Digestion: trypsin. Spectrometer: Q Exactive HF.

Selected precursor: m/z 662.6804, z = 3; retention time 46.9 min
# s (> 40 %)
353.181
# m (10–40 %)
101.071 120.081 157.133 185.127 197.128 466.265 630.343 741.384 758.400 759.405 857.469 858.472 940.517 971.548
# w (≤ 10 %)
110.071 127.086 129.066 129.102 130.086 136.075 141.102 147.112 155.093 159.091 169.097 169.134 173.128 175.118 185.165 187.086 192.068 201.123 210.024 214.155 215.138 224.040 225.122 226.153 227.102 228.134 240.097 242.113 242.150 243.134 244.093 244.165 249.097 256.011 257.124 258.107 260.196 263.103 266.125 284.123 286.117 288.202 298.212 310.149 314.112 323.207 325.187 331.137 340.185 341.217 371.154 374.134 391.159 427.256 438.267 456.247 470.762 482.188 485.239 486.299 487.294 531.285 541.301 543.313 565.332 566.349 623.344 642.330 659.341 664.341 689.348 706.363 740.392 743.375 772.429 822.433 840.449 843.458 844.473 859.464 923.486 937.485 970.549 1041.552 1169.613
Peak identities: 940.517 (y8), 101.071 (imm Q), 157.133 (a2), 185.127 (b2), 120.081 (imm F), 772.429 (y6), 659.341 (y5), 470.762 (y8^2+), 175.118 (y1), 843.458 (y7), 288.202 (y2), 1041.552 (y9), 531.285 (y4), 298.212 (b3), 391.159 (internal-FDQ), 923.486 (y8-17), 427.256 (b4), 1169.613 (y10), 689.348 (b6)
Plausible peptides:
1) ALLEFDQQTPALQNEIR, probability 99%
Formula: C87H140N24O29 | Precursor error: -1.2 ppm | Explained intensity: 25% | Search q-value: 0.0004 | Observed mass: 1985.019 Da